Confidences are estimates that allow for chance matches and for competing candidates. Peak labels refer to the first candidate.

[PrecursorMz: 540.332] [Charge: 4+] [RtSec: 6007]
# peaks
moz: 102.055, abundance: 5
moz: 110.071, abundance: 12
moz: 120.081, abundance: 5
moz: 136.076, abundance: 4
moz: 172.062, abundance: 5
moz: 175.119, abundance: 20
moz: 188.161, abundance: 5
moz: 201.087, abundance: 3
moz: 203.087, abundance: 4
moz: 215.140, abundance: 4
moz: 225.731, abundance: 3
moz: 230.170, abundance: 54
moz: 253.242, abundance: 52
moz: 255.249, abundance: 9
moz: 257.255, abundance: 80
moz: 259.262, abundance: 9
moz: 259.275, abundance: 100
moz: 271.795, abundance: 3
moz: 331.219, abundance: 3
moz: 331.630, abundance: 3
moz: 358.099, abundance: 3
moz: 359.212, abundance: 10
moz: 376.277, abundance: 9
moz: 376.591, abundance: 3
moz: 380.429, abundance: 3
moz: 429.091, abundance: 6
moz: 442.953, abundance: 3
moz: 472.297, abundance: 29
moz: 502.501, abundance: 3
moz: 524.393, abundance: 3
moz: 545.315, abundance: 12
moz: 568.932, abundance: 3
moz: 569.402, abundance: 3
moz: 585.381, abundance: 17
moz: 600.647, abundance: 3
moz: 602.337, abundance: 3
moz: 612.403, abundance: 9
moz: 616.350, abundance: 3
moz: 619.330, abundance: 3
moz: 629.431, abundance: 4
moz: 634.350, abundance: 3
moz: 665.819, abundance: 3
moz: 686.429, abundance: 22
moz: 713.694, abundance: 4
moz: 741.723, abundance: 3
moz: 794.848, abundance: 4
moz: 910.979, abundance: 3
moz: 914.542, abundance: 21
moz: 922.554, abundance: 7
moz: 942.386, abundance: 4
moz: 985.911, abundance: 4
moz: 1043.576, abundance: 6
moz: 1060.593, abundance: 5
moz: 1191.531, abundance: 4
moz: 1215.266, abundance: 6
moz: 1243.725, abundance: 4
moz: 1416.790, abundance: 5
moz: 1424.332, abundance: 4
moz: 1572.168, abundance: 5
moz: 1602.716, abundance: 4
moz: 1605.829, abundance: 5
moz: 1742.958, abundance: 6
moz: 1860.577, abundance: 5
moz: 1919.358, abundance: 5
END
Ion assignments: y1 (175.119), y3 (629.431), b1 (359.212), b2 (472.297), b3 (585.381), b4 (686.429), b6 (914.542), b7 (1043.576), y3-17 (612.403), a1 (331.219), internal DEK[TMT6plex] (602.337), internal EK[TMT6plex]E (616.350), imm(E) (102.055), cleaved tag (230.170)
Best match: [TMT6plex]-ELLTLDEK[TMT6plex]EPK[TMT6plex]R, probability 99%
PTMs: a TMT 6/10/11-plex tag on the N-terminus, a TMT 6/10/11-plex tag on K8 and a TMT 6/10/11-plex tag on K11; Monoisotopic mass: 2157.2978 Da; Intensity explained: 31%; Backbone bonds with an ion: 8 of 11; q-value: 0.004; Protein match: Small ribosomal subunit protein uS4 (MGAL_10B044863, A0A8B6H5I1); Species: Mytilus galloprovincialis

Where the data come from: The sample derives from Mytilus galloprovincialis. Recorded for this sample: run type: fraction series; material: gills; mixed conditions: control, solvent control (acetone) and TDCPP 10 µg/L at 7 and 28 days; extract: high pH reversed-phase peptide fraction; fraction: fraction 5. Digest: trypsin. Note that the instrument was LTQ Orbitrap Elite.